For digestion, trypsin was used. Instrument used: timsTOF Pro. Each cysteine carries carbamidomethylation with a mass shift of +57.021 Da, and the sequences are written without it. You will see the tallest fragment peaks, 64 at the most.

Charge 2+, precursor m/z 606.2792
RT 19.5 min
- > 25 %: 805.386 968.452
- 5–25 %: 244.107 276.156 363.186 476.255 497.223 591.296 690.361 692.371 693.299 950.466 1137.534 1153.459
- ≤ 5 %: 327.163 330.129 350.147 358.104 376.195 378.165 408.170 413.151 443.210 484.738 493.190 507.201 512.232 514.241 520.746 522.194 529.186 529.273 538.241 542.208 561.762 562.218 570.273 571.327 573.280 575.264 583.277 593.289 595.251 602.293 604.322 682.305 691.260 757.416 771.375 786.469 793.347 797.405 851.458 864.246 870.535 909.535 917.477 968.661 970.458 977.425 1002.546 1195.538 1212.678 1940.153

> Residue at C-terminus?
Residue: lysine (K).

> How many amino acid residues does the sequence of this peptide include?
It has 10 residues.

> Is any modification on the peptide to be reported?
None to report.

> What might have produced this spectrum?
GWYDVDLSEK
Probability: 99%

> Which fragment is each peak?
968.452 is y8+ | 805.386 is y7+ | 591.296 is y5+ | 690.361 is y6+ | 276.156 is y2+ | 244.107 is b2+ | 363.186 is y3+ | 484.738 is y8++ | 330.129 is int. DVD | 443.210 is int. DVDL | 573.280 is y5-H2O+ | 378.165 is int. YDV | 522.194 is b4+ | 493.190 is int. YDVD | 350.147 is int. WY

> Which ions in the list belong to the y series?
y2, y3, y5, y6, y7 and y8.

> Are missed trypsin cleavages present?
None present.

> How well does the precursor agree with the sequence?
The theoretical value, m/z 606.2826, yields a relative error of -5.6 ppm.

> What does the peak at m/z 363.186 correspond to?
The ion observed at m/z 363.186 is y3+. It represents the last 3 residues (SEK), charge 1+.